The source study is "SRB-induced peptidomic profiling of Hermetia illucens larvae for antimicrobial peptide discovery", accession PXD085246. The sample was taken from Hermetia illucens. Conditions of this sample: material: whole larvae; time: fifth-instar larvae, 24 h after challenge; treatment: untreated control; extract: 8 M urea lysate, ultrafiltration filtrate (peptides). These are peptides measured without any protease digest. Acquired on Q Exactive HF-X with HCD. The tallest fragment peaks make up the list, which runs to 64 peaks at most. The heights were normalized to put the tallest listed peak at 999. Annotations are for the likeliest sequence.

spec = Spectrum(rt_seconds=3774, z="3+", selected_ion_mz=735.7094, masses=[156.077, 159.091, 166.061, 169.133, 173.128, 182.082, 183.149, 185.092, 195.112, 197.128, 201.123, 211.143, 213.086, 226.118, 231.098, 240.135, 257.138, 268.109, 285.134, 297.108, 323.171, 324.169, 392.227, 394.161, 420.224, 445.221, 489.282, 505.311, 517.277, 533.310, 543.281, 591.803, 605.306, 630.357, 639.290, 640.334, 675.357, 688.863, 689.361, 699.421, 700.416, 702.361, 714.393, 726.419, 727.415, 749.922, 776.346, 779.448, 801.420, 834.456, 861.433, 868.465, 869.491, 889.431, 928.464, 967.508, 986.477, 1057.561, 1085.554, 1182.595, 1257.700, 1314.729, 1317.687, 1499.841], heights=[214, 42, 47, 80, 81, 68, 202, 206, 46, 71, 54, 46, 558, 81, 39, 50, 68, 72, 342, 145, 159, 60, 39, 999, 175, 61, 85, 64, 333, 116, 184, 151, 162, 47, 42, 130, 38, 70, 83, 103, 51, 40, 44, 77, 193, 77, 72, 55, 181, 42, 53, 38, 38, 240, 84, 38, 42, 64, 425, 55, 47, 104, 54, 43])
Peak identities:
182.082,y1 +Y
297.108,y2 +D
394.161,y3 +P
285.134,b2 +FH
639.290,b6
776.346,b7 +H
889.431,b8 +L
445.221,b8++
986.477,b9 +P
1085.554,b10 +V
543.281,b10++
1182.595,b11 +P
591.803,b11++
640.334,b12++ +P
688.863,b13++ +P
801.420,b15++ +PQ
257.138,a2
861.433,a8
1057.561,a10
169.133,int PV-CO
183.149,int LP-CO
185.092,int PD-CO
195.112,int PP
197.128,int PV
211.143,int LP
213.086,int PD
226.118,int PQ
323.171,int PPQ
420.224,int PPPQ
517.277,int PPPPQ
533.310,int PPQPI
605.306,int PEGAHL
630.357,int PPPQPI
689.361,b13++ 13C
Call: FHPEGAHLPVPPPPQPIPDY
ID confidence: very strong, 99%
Elemental formula: C106H149N25O27
Precursor mass error: +0.4 ppm
Matched intensity: 74%
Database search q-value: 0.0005
Residues whose order the peaks leave open: F1-H2, P3-A6, P14-Q15, P16-I17